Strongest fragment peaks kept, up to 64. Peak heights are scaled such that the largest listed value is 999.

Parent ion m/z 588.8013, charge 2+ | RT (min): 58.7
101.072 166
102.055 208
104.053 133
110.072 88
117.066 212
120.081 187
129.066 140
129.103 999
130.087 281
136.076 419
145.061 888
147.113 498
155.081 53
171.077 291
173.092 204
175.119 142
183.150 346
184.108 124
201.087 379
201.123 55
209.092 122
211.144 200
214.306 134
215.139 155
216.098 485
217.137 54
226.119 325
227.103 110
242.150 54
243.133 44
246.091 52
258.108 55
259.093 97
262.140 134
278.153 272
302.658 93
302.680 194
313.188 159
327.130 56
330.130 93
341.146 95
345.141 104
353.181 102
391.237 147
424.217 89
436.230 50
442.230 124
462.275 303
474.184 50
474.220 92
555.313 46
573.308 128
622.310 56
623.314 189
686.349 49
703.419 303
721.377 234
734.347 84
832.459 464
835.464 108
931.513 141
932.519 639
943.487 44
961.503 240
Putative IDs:
* SGAEEIQALMK (confidence 99%)
Mods: none | Chemical formula: C49H85N13O18S | Error: +2.1 ppm | Bond coverage: 8 of 10 | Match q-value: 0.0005 | Observed mass: 1175.588 Da
Peak identities:
y1-H2O	129.103
b2	145.061
y1	147.113
b3	216.098
y7	832.459
y4	462.275
y6	703.419
y1-NH3	130.087
y2	278.153
y8	961.503
a2	117.066
imm. E	102.055
imm. Q	101.072
int. IQA	313.188
y3	391.237
imm. M	104.053
y5-NH3	573.308
int. EIQA	442.230
b4	345.141
int. AEE	330.130
b4-H2O	327.130
int. GAE	258.108
b5	474.184
y8-H2O	943.487

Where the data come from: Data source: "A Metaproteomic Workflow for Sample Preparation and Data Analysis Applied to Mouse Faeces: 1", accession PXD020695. Faecal microbial cells extracted in phosphate/Tween buffer, SDS lysis with bead beating, acetone/methanol precipitation, LysC/trypsin digestion, C18 StageTips; EASY-nLC 1200 with 20 cm C18 column, 113 min gradient, Q Exactive HF top-12 DDA with HCD. The sample: organism: mouse gut metagenome; material: faeces. The protease here was trypsin. Instrument: Q Exactive HF; fragmentation: HCD.